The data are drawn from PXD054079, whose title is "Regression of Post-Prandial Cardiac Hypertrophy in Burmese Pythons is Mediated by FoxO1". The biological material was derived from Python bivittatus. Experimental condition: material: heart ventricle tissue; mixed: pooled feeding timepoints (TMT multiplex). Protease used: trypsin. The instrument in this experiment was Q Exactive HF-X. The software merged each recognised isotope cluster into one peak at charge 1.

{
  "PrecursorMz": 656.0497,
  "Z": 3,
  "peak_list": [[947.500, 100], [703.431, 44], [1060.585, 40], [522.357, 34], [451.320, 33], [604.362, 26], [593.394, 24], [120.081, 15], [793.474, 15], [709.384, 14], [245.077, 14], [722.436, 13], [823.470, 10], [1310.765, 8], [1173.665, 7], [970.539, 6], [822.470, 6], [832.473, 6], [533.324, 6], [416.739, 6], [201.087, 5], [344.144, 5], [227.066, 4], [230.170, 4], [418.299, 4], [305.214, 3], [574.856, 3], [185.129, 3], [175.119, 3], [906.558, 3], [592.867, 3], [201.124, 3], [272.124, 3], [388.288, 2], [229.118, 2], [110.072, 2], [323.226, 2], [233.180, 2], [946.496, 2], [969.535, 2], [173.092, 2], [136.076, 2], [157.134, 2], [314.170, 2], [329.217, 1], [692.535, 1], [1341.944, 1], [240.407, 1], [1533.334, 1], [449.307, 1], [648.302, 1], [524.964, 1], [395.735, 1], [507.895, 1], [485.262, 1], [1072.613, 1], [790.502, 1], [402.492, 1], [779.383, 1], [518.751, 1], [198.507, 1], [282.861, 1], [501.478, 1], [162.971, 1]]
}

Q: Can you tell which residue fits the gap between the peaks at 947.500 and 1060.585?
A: The residue matching the gap of 113.085 is leucine or isoleucine (L/I), residue mass 113.084.

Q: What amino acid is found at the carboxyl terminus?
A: K (lysine).

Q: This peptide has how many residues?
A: Residues: 13.

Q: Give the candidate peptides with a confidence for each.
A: [+304.2071]-LDAVEDLLAEAAK[+304.2071]
Confidence in the match: 99%

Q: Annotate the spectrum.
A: int(LA-CO) (157.134) | int(AE-CO) (173.092) | int(LA) (185.129) | int(AE) (201.087) | int(VE-CO) (201.124) | int(ED-H2O) (227.066) | int(VE) (229.118) | int(ED) (245.077) | int(AEA) (272.124) | tag ion (305.214) | int(LAE) (314.170) | int(VED) (344.144) | b1 (418.299) | y1 (451.320) | y2 (522.357) | b2 (533.324) | y3 (593.394) | b3 (604.362) | b4 (703.431) | y4 (722.436) | y5 (793.474) | b5 (832.473) | y6 (906.558) | b6 (947.500) | b7 (1060.585) | b8 (1173.665)

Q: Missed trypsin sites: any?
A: No missed cleavages.

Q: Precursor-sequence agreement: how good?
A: The theoretical m/z is 656.0499, which gives an error of -0.3 ppm.